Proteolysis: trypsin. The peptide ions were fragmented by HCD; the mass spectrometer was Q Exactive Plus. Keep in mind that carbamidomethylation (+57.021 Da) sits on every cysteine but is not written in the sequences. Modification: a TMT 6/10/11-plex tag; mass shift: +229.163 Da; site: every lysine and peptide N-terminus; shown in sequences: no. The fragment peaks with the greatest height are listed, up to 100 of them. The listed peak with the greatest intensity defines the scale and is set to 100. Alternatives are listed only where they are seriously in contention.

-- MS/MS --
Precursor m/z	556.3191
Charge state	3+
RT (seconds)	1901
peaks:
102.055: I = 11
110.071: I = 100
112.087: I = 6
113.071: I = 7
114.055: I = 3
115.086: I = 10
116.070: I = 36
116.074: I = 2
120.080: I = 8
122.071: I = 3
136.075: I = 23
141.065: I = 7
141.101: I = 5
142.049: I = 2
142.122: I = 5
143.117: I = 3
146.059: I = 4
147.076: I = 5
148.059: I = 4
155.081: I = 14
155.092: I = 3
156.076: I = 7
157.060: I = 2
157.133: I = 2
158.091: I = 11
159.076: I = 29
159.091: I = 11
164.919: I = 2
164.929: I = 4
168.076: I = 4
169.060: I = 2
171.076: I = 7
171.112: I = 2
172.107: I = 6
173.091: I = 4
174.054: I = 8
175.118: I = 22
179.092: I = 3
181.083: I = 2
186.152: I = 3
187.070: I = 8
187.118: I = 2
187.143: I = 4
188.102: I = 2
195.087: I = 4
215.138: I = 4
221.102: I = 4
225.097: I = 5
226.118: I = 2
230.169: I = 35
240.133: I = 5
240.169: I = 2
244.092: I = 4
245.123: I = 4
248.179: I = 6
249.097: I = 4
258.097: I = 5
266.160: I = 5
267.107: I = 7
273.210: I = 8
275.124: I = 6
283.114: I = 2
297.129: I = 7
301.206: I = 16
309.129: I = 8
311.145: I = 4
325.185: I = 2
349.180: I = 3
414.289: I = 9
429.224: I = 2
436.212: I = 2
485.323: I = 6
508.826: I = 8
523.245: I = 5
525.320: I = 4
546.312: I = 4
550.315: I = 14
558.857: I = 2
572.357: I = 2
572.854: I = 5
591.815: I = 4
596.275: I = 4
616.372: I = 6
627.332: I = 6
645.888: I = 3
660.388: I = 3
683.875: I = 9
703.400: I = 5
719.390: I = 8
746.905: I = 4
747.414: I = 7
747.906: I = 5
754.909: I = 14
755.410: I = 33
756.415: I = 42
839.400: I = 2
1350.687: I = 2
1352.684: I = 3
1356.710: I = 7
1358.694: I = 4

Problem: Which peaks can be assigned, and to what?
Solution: tag ion (230.169); y1 (175.118); b1 (301.206); parent-H2O³⁺ (550.315); y1-NH3 (158.091); b2 (414.289); y11²⁺ (683.875); a1 (273.210); b6²⁺ (508.826); immonium R-NH3 (112.087); y10²⁺ (627.332); b3 (485.323); b8²⁺ (616.372); b10²⁺ (703.400); b7²⁺ (572.854); y5 (523.245); y2-NH3 (245.123); y9²⁺ (591.815); y3 (349.180); b4 (572.357); y4 (436.212)

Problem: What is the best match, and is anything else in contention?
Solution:
* ALASSKQSSSSR - near certain, 99%

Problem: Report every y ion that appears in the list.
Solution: y1, y3, y4, y5, y9, y10 and y11.

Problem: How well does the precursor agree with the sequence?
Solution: m/z (calc) = 556.3211; error = -3.6 ppm.

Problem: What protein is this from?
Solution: Activated RNA polymerase II transcriptional coactivator p15 (Sub1, P11031), residues 48 to 59.